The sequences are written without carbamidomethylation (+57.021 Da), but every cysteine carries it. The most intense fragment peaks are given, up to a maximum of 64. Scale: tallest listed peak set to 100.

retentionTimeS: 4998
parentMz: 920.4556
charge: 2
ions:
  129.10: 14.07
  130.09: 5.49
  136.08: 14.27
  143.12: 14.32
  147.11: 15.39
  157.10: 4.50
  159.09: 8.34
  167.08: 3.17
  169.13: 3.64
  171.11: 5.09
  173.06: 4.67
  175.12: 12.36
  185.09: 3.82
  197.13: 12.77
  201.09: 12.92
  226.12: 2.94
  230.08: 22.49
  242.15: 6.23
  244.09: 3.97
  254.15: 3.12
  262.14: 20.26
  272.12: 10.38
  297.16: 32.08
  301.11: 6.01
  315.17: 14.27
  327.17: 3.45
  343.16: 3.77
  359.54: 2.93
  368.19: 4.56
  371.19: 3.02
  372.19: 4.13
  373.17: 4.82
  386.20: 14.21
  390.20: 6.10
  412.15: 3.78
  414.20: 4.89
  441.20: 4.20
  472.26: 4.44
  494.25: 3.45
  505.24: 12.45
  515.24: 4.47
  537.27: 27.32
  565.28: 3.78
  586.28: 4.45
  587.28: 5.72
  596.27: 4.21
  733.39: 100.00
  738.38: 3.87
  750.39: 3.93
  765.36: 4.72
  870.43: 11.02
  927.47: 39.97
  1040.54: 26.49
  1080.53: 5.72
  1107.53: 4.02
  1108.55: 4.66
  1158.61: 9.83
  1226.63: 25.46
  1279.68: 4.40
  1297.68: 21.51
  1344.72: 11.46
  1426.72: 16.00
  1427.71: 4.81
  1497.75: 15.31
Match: GDGIAEAWLGHPVFQDK - 0.99
Calculated monoisotopic mass: 1838.8951 Da
Precursor error: +0.8 ppm
Intensity explained: 74%
Bond coverage: 14 of 16
Protein: Photosystem II CP47 reaction center protein (psbB, G9FIA1)
Position in protein: 333-349
Organism: Phaeocystis antarctica
Neutral mass: 1838.897 Da
Peak labels:
y1-H2O	129.10
y1-NH3	130.09
GI-CO internal	143.12
y1	147.11
immonium W	159.09
PV-CO internal	169.13
GI internal	171.11
b2	173.06
PV internal	197.13
AE internal	201.09
b3	230.08
GIA internal	242.15
QD internal	244.09
y2	262.14
AEA internal	272.12
a4	315.17
b4	343.16
GIAE internal	371.19
y3-H2O	372.19
y3-NH3	373.17
a5	386.20
y3	390.20
b5	414.20
PVFQ internal	472.26
WLGH internal	494.25
y4	537.27
PVFQD internal	587.28
b7-H2O	596.27
y6	733.39
y7	870.43
y8	927.47
y9	1040.54
b11	1107.53
y10	1226.63
y11	1297.68
y12	1426.72
y13	1497.75

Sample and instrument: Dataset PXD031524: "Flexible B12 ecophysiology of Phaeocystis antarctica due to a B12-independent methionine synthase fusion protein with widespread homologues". Species: Phaeocystis antarctica. Proteolysis was carried out with trypsin. MS instrument: Q Exactive.